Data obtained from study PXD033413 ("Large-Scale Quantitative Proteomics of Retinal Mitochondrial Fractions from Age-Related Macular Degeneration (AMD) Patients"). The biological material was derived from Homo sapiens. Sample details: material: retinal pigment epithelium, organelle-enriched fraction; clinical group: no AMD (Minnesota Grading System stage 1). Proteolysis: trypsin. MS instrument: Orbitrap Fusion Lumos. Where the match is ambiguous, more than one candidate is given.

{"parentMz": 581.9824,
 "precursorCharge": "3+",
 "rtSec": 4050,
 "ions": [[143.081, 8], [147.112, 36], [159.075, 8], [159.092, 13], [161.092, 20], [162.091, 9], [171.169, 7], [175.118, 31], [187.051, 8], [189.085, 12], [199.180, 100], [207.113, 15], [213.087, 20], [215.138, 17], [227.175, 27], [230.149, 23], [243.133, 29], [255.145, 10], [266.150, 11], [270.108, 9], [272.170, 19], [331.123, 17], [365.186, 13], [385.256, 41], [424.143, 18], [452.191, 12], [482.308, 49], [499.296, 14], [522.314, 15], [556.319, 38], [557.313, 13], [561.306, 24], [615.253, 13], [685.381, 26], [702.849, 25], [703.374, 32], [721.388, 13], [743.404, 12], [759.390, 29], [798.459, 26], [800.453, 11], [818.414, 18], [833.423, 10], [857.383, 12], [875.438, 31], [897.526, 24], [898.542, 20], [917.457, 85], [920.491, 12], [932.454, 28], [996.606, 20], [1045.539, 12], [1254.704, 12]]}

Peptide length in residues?
15 residues.

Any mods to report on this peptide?
Yep: carbamidomethylation on C9.

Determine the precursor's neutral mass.
1742.925 Da, found by subtracting 1.00728 from the m/z and multiplying the difference by 3.

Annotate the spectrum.
147.112: y1, 199.180: a2, 227.175: b2, 365.186: y3, 561.306: y5, 702.849: y12^2, 759.390: y13^2, 917.457: y8

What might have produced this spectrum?
LIIEETKPC(cam)VPVSMK
How sure: 99%

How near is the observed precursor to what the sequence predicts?
The error is -3.3 ppm relative to the theoretical m/z of 581.9843.

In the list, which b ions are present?
b2.

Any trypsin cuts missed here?
The peptide contains none.

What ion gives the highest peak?
It is a2 at m/z 199.180: the first 2 residues (LI), charge 1+, minus CO.